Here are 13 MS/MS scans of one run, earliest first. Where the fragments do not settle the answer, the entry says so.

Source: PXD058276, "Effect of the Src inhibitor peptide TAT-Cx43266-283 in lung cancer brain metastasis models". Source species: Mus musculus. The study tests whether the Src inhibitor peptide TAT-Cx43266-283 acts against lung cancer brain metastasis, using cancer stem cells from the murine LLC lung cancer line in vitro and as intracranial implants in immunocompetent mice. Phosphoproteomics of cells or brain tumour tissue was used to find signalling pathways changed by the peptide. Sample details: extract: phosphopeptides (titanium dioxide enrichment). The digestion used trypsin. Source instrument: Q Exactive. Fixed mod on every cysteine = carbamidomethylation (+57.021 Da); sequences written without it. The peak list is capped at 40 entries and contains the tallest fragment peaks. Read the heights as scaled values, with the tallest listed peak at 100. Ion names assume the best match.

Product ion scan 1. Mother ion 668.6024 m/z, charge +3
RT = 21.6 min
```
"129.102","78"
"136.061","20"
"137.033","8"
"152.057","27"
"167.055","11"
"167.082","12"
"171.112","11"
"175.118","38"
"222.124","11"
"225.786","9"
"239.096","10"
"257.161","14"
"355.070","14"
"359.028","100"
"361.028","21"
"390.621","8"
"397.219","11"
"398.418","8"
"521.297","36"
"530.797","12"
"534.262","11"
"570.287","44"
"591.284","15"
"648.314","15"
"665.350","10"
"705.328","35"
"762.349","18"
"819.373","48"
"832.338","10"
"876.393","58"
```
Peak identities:
- y1, 175.12
- y6, 534.26
- y7, 591.28
- y9, 705.33
- y10, 762.35
- y11, 819.37
- y12, 876.39
- b2, 257.16
- b4-H3PO4, 397.22
- b4-H2O 2+, 239.10
- b8-H3PO4, 832.34
First choice: KQS(+79.97)AGPNS(+79.97)PTGGGGGGGSGGTR
Posterior probability: 95%
Alternatives: none close
Error: -2.1 ppm
Organism: Mus musculus
Measured neutral mass: 2002.785 Da
Residues whose order the peaks leave open: K1-Q2, S3-T10, G17-T21

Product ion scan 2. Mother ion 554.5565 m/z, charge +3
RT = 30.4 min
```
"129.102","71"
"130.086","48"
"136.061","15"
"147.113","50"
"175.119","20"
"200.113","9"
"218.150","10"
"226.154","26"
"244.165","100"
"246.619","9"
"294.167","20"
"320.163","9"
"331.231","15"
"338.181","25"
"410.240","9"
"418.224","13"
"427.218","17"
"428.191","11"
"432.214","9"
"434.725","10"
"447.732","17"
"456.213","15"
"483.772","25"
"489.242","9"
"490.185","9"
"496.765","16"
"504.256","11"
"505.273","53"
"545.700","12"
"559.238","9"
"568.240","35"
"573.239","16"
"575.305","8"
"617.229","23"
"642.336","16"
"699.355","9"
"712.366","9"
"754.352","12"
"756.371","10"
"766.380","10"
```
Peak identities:
- y1, 147.11
- y2, 218.15
- y3, 331.23
- y5, 575.31
- y6, 712.37
- y1-H2O, 129.10
- y1-NH3, 130.09
- y8-H3PO4 2+, 447.73
- b4-H3PO4, 428.19
- b11-H3PO4 2+, 617.23
First choice: RSS(+79.97)DGSLS(+79.97)HEDLAK
Posterior probability: 35%
Alternatives: RS(+79.97)SDGSLS(+79.97)HEDLAK, 30%; RSSDGS(+79.97)LS(+79.97)HEDLAK, 15%; RSS(+79.97)DGS(+79.97)LSHEDLAK, 10%
Positional isomers that this scan does not fully resolve.
Organism: Mus musculus
Measured neutral mass: 1660.648 Da

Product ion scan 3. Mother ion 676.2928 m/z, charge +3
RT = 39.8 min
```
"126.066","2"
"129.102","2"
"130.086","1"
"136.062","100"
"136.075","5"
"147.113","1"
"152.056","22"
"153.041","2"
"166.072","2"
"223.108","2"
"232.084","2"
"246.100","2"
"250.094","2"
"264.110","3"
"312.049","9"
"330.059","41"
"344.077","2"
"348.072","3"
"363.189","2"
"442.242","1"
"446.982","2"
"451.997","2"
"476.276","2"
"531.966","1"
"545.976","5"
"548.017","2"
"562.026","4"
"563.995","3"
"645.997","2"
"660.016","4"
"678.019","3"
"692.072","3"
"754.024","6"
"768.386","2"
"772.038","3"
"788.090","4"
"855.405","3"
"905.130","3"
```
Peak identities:
- y1, 147.11
- y3, 363.19
- y4, 476.28
- y6, 768.39
- y7, 855.41
- y1-H2O, 129.10
- y1-NH3, 130.09
- b4-H3PO4, 442.24
- imm Y, 136.08
First choice: TTRT(+79.97)PEEGGYSYEISEK
Posterior probability: 55%
Alternatives: T(+79.97)TRTPEEGGYSYEISEK, 15%; TT(+79.97)RTPEEGGYSYEISEK, 10%; TTRTPEEGGY(+79.97)SYEISEK, 5%
Positional isomers that this scan does not fully resolve.
Organism: Mus musculus
Measured neutral mass: 2025.857 Da

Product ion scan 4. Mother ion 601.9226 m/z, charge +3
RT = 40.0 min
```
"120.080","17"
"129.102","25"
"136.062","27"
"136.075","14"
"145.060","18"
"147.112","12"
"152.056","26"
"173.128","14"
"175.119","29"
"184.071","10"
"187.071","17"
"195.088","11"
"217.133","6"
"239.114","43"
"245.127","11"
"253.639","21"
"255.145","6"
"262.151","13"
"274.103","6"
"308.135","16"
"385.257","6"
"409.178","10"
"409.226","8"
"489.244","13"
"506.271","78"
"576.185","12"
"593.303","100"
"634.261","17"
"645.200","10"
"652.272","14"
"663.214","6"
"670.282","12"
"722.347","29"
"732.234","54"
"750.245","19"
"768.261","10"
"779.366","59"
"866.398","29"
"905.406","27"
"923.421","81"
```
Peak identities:
- y1, 175.12
- y2, 262.15
- y4, 506.27
- y4 2+, 253.64
- y5, 593.30
- y6, 722.35
- y7, 779.37
- y8, 866.40
- y9, 923.42
- b2, 239.11
- b7, 768.26
- y2-NH3, 245.13
- y4-NH3, 489.24
- y9-H2O, 905.41
- b3-H3PO4, 308.14
- b4-H3PO4, 409.18
- b5-H2O, 576.19
- b6-H2O, 663.21
- b7-H3PO4, 670.28
- b7-H2O, 750.25
- int(GS), 145.06
- int(GE), 187.07
- int(SGE), 274.10
- imm F, 120.08
First choice: THS(+79.97)TSSSIGSGESPFSR
Posterior probability: 85%
Alternatives: THSTS(+79.97)SSIGSGESPFSR, 5%; THST(+79.97)SSSIGSGESPFSR, 5%
Positional isomers that this scan does not fully resolve.
Error: -0.7 ppm
Organism: Mus musculus
Measured neutral mass: 1802.746 Da
Residues whose order the peaks leave open: T1-H2, S3-S7, P14-F15

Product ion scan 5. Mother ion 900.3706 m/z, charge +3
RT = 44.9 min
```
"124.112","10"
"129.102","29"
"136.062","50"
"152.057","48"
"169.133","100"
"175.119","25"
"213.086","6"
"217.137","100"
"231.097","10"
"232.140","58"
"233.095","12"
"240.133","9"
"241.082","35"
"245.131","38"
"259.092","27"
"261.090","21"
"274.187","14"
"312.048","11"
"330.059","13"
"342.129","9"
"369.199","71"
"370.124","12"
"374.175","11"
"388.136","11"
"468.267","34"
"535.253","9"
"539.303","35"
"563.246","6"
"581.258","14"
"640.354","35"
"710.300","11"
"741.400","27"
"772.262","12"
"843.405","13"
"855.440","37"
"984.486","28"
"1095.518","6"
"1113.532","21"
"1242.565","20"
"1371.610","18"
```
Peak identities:
- y1, 175.12
- y2, 232.14
- y3, 369.20
- y4, 468.27
- y5, 539.30
- y6, 640.35
- y7, 741.40
- y8, 855.44
- y9, 984.49
- y10, 1113.53
- y11, 1242.57
- y12, 1371.61
- b2, 245.13
- b3, 374.18
- y10-H2O, 1095.52
- a2, 217.14
- int(ET-H2O), 213.09
- int(ET), 231.10
- int(ME-CO), 233.10
- int(EE-H2O), 241.08
- int(EE), 259.09
- int(ME), 261.09
- int(EEE-H2O), 370.12
- int(EEE), 388.14
First choice: IMEETS(+79.97)GIEEEEEEENTTAVHGR
Posterior probability: 65%
Alternatives: IMEET(+79.97)SGIEEEEEEENTTAVHGR, 30%
Positional isomers that this scan does not fully resolve.
Organism: Mus musculus
Measured neutral mass: 2698.090 Da

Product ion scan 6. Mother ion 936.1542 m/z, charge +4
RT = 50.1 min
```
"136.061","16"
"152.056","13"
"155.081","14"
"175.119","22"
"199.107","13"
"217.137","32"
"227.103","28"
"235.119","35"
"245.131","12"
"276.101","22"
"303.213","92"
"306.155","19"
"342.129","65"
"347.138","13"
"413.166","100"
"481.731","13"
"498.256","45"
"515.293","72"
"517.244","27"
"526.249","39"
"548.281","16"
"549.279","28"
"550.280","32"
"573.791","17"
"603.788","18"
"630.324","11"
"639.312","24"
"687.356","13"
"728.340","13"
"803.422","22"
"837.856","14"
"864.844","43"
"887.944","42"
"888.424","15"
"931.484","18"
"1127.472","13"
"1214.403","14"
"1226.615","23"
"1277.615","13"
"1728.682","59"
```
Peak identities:
- y1, 175.12
- y2, 303.21
- y4, 515.29
- y5, 630.32
- b2, 245.13
- b5, 550.28
- b8, 803.42
- b9, 931.48
- b11 2+, 603.79
- b12, 1277.62
- b12 2+, 639.31
- y15-H3PO4, 1728.68
- y15-H3PO4 2+, 864.84
- y20-H3PO4 2+, 1127.47
- a2, 217.14
- int(PG), 155.08
- int(PE-CO), 199.11
- int(PE), 227.10
- int(PH), 235.12
- int(QM(+15.99)), 276.10
- int(PHA), 306.16
- int(PED), 342.13
- int(M(+15.99)QA), 347.14
- int(PEDA), 413.17
- int(PEDAI), 526.25
First choice: MLPHAPGVQM(+15.99)QAIPEDAIPEES(+79.97)GDEDEEDPDKR
Posterior probability: 90%
Alternatives: none close
Error: +0.5 ppm
Organism: Mus musculus
Measured neutral mass: 3740.588 Da
Residues whose order the peaks leave open: M1-L2, P3-A5, P6-V8, M10-Q11, I13-E28, P30-D31

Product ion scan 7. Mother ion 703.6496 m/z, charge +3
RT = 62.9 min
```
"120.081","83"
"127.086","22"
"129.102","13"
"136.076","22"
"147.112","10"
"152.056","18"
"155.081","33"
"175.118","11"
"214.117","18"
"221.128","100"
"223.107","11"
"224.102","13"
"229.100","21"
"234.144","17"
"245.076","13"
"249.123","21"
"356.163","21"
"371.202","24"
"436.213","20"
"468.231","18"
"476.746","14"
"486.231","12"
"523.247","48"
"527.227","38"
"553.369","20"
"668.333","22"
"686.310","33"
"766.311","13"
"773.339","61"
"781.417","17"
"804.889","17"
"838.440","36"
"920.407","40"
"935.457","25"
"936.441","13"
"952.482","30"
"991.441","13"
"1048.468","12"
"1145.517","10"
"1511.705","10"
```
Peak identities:
- y1, 175.12
- y4, 436.21
- y5, 523.25
- y6, 686.31
- y7, 773.34
- y8, 920.41
- y9, 991.44
- y10, 1048.47
- y11, 1145.52
- b2, 249.12
- y15-H3PO4, 1511.71
- y16-H3PO4 2+, 804.89
- a2, 221.13
- int(GP-CO), 127.09
- int(GP), 155.08
- imm F, 120.08
- imm Y, 136.08
First choice: TFGPPPSLS(+79.97)PGAFSYSSSSR
Posterior probability: 80%
Alternatives: TFGPPPS(+79.97)LSPGAFSYSSSSR, 15%
Positional isomers that this scan does not fully resolve.
Organism: Mus musculus
Measured neutral mass: 2107.927 Da

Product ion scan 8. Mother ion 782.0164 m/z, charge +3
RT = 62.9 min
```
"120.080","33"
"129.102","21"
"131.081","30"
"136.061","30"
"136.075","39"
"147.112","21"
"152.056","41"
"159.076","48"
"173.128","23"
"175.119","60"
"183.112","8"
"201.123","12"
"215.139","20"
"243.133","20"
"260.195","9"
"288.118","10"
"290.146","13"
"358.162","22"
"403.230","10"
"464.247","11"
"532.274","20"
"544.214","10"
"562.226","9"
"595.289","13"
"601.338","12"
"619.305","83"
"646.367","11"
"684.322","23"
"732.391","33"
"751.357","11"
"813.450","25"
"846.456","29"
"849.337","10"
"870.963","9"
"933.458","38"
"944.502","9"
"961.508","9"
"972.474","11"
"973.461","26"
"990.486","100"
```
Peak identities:
- y1, 175.12
- y2, 290.15
- y3, 403.23
- y4, 532.27
- y5, 619.31
- y6, 732.39
- y8, 933.46
- y9, 990.49
- b2, 159.08
- b3, 288.12
- b8, 849.34
- y9-H2O, 972.47
- y9-NH3, 973.46
- b8-H3PO4, 751.36
- a2, 131.08
- int(TV-CO), 173.13
- int(TV-H2O), 183.11
- int(TV), 201.12
- int(EL-CO), 215.14
- int(EL), 243.13
- int(ELD), 358.16
- int(PS(+79.97)PTV), 562.23
First choice: SAEPS(+79.97)PTVMSSSLGSNLSELDR
Posterior probability: 85%
Alternatives: none close
Error: -1.2 ppm
Organism: Mus musculus
Measured neutral mass: 2343.027 Da
Residues whose order the peaks leave open: S1-A2, P4-V8, M9-L13, S15-N16

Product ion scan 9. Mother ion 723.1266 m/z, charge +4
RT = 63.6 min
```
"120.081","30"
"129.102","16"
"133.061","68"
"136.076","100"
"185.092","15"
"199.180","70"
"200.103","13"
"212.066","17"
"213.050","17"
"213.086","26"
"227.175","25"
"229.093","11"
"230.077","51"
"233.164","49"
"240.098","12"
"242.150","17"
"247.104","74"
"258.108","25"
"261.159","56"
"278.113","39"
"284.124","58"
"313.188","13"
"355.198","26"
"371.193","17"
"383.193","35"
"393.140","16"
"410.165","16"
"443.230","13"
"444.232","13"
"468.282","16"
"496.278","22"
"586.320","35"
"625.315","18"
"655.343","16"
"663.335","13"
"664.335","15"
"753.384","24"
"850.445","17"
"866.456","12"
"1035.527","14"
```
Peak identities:
- y5, 586.32
- b2, 227.18
- y1-H2O, 129.10
- y6-H3PO4, 655.34
- y16-H3PO4 2+, 850.45
- y19-H3PO4 2+, 1035.53
- a2, 199.18
First choice: LLPDAVLEQLTTASEADIKKS(+79.97)PENVK
Posterior probability: 55%
Alternatives: none close
Measured neutral mass: 2888.477 Da

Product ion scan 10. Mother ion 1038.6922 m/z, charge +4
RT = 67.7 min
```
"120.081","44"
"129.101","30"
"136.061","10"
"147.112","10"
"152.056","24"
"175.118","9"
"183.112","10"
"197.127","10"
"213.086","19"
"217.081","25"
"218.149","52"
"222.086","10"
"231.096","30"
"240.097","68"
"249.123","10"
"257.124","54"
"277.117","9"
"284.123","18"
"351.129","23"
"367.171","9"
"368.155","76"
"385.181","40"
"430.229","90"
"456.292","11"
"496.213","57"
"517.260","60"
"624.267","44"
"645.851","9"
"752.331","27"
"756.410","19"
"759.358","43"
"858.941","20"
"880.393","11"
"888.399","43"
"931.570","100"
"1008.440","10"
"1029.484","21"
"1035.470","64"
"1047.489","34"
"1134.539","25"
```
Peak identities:
- y1, 147.11
- y2, 218.15
- y4, 430.23
- y5, 517.26
- y7, 759.36
- y8, 888.40
- y9, 1035.47
- y10, 1134.54
- b2, 240.10
- b3, 368.16
- b4, 496.21
- b5, 624.27
- b6, 752.33
- b7, 880.39
- b8, 1008.44
- y1-H2O, 129.10
- b2-H2O, 222.09
- b3-NH3, 351.13
- int(PD), 213.09
- int(FE-CO), 249.12
- int(QQ), 257.12
- int(FE), 277.12
- int(PDA), 284.12
- int(QQQ), 385.18
- imm F, 120.08
First choice: (-17.03)-QQQQQQQQQQQEQQHSSFEDELS(+79.97)EVFENQSPDAK
Posterior probability: 30%
Alternatives: (-17.03)-QQQQQQQQQQQEQQHS(+79.97)SFEDELSEVFENQSPDAK, 30%; (-17.03)-QQQQQQQQQQQEQQHSS(+79.97)FEDELSEVFENQSPDAK, 30%
Positional isomers that this scan does not fully resolve.
Organism: Mus musculus
Measured neutral mass: 4150.740 Da

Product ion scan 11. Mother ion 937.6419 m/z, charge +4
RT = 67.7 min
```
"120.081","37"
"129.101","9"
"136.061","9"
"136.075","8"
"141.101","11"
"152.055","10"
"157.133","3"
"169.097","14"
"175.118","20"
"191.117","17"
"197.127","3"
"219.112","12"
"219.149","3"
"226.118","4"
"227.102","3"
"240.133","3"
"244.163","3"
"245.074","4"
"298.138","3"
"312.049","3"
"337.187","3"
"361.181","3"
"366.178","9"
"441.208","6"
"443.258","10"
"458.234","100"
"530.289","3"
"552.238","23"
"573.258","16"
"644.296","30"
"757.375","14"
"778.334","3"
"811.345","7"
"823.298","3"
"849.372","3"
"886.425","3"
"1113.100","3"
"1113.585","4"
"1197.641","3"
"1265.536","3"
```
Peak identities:
- y1, 175.12
- y3, 361.18
- y4, 458.23
- y5, 573.26
- y6, 644.30
- y7, 757.38
- y8, 886.43
- b2, 219.11
- b3, 366.18
- b10, 1265.54
- y4-NH3, 441.21
- a2, 191.12
- int(PA-CO), 141.10
- int(PA), 169.10
- int(DE), 245.07
- imm F, 120.08
First choice: AFFVEEEEHFLQEAEKDEGAS(+79.97)EDDELADPADR
Posterior probability: 90%
Alternatives: none close
Error: -1.0 ppm
Organism: Mus musculus
Measured neutral mass: 3746.538 Da
Residues whose order the peaks leave open: A1-F2, V4-F10, L11-D24, A30-D31

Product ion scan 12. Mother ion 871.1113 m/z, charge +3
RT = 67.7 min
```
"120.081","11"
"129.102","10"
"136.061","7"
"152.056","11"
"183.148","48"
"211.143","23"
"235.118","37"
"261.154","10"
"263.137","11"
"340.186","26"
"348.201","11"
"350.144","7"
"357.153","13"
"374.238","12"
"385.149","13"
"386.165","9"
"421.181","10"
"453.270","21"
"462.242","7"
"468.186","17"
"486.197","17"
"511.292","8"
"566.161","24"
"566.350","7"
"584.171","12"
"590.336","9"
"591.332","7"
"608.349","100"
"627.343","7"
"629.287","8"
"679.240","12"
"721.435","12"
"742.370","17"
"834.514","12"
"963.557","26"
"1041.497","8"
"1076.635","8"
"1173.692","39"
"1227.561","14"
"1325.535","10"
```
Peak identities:
- y2, 261.15
- y3, 374.24
- y4, 511.29
- y5, 608.35
- y6, 721.44
- y7, 834.51
- y8, 963.56
- y9, 1076.64
- y10, 1173.69
- b5, 584.17
- b12, 1325.54
- y1-H2O, 129.10
- b4-H3PO4, 385.15
- b5-H3PO4, 486.20
- b5-H2O, 566.16
- b6-H2O, 679.24
- b12-H3PO4, 1227.56
- int(IP-CO), 183.15
- int(IP), 211.14
- int(PH), 235.12
- int(PIE), 340.19
- int(IPH), 348.20
- int(PSSN), 386.17
- int(IPIE), 453.27
- int(PHIN), 462.24
- int(PIELI), 566.35
- imm F, 120.08
First choice: (-17.03)-QGS(+79.97)FTIDKPSSNIPIELIPHINK
Posterior probability: 90%
Alternatives: (-17.03)-QGSFT(+79.97)IDKPSSNIPIELIPHINK, 5%
Positional isomers that this scan does not fully resolve.
Error: +1.0 ppm
Organism: Mus musculus
Measured neutral mass: 2610.312 Da
Residues whose order the peaks leave open: Q1-T5, I6-N12, N22-K23

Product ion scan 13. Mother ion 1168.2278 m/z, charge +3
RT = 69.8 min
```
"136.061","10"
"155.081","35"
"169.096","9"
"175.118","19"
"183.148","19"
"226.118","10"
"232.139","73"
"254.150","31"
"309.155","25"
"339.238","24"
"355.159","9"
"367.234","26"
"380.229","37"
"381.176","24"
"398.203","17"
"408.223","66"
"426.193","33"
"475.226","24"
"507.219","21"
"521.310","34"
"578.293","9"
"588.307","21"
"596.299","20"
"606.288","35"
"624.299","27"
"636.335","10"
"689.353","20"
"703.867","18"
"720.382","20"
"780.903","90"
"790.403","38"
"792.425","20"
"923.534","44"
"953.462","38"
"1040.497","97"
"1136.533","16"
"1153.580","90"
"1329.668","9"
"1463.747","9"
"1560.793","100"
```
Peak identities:
- y1, 175.12
- y2, 232.14
- y4, 475.23
- y5, 588.31
- y6, 689.35
- y7, 790.40
- y8, 953.46
- y9, 1040.50
- y10, 1153.58
- y13 2+, 703.87
- y14, 1463.75
- y15, 1560.79
- y15 2+, 780.90
- b4-H3PO4, 355.16
- b5-H3PO4, 426.19
- b7-H3PO4, 636.34
- b9-H3PO4, 792.43
- int(PG), 155.08
- int(AP), 169.10
- int(GAP), 226.12
- int(VPG), 254.15
- int(PGPG), 309.16
- int(PIGV), 367.23
- int(PPGE), 381.18
- int(PGPGV), 408.22
- int(PGPGVI), 521.31
First choice: S(+79.97)LDGAPIGVVDQSPPGEGSVPGPGVISYTTIQDGR
Posterior probability: 55%
Alternatives: SLDGAPIGVVDQS(+79.97)PPGEGSVPGPGVISYTTIQDGR, 35%
Positional isomers that this scan does not fully resolve.
Organism: Mus musculus
Measured neutral mass: 3501.662 Da